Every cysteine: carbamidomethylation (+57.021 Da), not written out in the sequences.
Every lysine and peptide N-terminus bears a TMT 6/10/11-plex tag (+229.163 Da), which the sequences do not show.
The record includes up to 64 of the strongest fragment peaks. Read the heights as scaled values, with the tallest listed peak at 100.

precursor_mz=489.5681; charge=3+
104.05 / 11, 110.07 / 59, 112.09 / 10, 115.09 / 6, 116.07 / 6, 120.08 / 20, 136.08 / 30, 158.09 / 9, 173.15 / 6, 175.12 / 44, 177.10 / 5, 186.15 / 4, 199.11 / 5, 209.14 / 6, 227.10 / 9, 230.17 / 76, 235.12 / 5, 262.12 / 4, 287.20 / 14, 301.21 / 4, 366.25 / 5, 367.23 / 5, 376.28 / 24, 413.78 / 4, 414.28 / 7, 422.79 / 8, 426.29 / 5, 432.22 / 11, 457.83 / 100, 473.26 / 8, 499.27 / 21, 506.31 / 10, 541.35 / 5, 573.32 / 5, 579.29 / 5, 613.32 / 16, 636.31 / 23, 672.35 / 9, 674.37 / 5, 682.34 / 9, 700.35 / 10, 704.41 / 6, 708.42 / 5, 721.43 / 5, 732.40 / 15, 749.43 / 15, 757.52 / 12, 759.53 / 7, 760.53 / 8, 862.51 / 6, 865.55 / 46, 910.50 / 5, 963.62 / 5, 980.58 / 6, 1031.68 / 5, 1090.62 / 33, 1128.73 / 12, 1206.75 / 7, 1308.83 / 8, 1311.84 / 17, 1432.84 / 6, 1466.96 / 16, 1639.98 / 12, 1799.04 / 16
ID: GPDNSMGFGAER, secure
Modifications: only the fixed ones
Precursor error: +0.1 ppm
Backbone bonds with an ion: 8 of 11
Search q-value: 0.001
Species: Homo sapiens
Measured neutral mass: 1465.682 Da
Order taken from the database: P2-D3, G9-E11
Annotation:
104.05 / 11 = M immonium, 110.07 / 59 = none, 112.09 / 10 = R-NH3 immonium, 115.09 / 6 = none, 116.07 / 6 = none, 120.08 / 20 = F immonium, 136.08 / 30 = none, 158.09 / 9 = y1-NH3+, 173.15 / 6 = none, 175.12 / 44 = y1+, 177.10 / 5 = none, 186.15 / 4 = none, 199.11 / 5 = none, 209.14 / 6 = none, 227.10 / 9 = none, 230.17 / 76 = intact tag, 235.12 / 5 = none, 262.12 / 4 = GFG internal, 287.20 / 14 = b1+, 301.21 / 4 = none, 366.25 / 5 = none, 367.23 / 5 = none, 376.28 / 24 = none, 413.78 / 4 = none, 414.28 / 7 = none, 422.79 / 8 = none, 426.29 / 5 = none, 432.22 / 11 = y4+, 457.83 / 100 = none, 473.26 / 8 = none, 499.27 / 21 = b3+, 506.31 / 10 = none, 541.35 / 5 = none, 573.32 / 5 = none, 579.29 / 5 = y5+, 613.32 / 16 = b4+, 636.31 / 23 = y6+, 672.35 / 9 = a5+, 674.37 / 5 = none, 682.34 / 9 = b5-H2O+, 700.35 / 10 = b5+, 704.41 / 6 = none, 708.42 / 5 = none, 721.43 / 5 = none, 732.40 / 15 = none, 749.43 / 15 = none, 757.52 / 12 = none, 759.53 / 7 = none, 760.53 / 8 = none, 862.51 / 6 = none, 865.55 / 46 = none, 910.50 / 5 = none, 963.62 / 5 = none, 980.58 / 6 = none, 1031.68 / 5 = none, 1090.62 / 33 = none, 1128.73 / 12 = none, 1206.75 / 7 = none, 1308.83 / 8 = none, 1311.84 / 17 = none, 1432.84 / 6 = none, 1466.96 / 16 = none, 1639.98 / 12 = none, 1799.04 / 16 = none

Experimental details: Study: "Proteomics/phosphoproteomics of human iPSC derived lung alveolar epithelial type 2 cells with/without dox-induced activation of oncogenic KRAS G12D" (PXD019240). Taxon: Homo sapiens. Experimental condition: strain: iPSC line with NKX2-1 GFP and SFTPC tdTomato reporters; material: iPSC-derived alveolar epithelial type 2 cells; genotype: doxycycline-inducible KRAS G12D in AAVS1; extract: whole proteome; tmt mix: doxycycline vs vehicle. The peptides come from proteins digested with trypsin. Acquisition instrument: Q Exactive HF-X. Fragment peaks have been charge-reduced to 1+ wherever their charge could be determined.